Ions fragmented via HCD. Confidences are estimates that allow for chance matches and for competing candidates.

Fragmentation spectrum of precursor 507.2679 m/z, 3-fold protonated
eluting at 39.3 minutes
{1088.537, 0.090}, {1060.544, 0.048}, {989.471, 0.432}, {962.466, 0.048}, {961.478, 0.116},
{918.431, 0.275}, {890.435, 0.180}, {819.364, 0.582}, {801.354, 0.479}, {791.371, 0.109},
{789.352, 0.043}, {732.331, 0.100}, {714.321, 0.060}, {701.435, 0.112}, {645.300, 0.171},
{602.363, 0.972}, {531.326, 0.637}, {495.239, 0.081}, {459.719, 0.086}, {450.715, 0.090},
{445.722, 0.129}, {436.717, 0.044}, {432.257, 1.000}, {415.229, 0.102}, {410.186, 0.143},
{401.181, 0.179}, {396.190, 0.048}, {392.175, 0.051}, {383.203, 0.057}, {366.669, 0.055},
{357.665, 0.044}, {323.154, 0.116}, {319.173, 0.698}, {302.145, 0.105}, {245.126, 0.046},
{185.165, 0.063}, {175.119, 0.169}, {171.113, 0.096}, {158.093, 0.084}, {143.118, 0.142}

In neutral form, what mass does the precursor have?
Subtract 1.00728 from the m/z and multiply the result by 3: 1518.782 Da.

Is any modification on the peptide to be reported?
Negative.

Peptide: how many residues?
A total of 14 residues.

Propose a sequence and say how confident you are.
#1 PERFDSSVAVLGSR | 99%

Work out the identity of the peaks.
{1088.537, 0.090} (b10), {1060.544, 0.048} (a10), {989.471, 0.432} (b9), {962.466, 0.048} (none), {961.478, 0.116} (a9),
{918.431, 0.275} (b8), {890.435, 0.180} (a8), {819.364, 0.582} (b7), {801.354, 0.479} (b7-H2O), {791.371, 0.109} (a7),
{789.352, 0.043} (none), {732.331, 0.100} (b6), {714.321, 0.060} (b6-H2O), {701.435, 0.112} (y7), {645.300, 0.171} (b5),
{602.363, 0.972} (y6), {531.326, 0.637} (y5), {495.239, 0.081} (b9^2), {459.719, 0.086} (b8^2), {450.715, 0.090} (b8-H2O^2),
{445.722, 0.129} (none), {436.717, 0.044} (none), {432.257, 1.000} (y4), {415.229, 0.102} (y4-NH3), {410.186, 0.143} (b7^2),
{401.181, 0.179} (b7-H2O^2), {396.190, 0.048} (none), {392.175, 0.051} (none), {383.203, 0.057} (b3), {366.669, 0.055} (b6^2),
{357.665, 0.044} (b6-H2O^2), {323.154, 0.116} (b5^2), {319.173, 0.698} (y3), {302.145, 0.105} (y3-NH3), {245.126, 0.046} (y2-NH3),
{185.165, 0.063} (none), {175.119, 0.169} (y1), {171.113, 0.096} (int. VA), {158.093, 0.084} (y1-NH3), {143.118, 0.142} (int. VA-CO)

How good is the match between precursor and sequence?
The computed m/z is 507.2670; the error is therefore +1.9 ppm.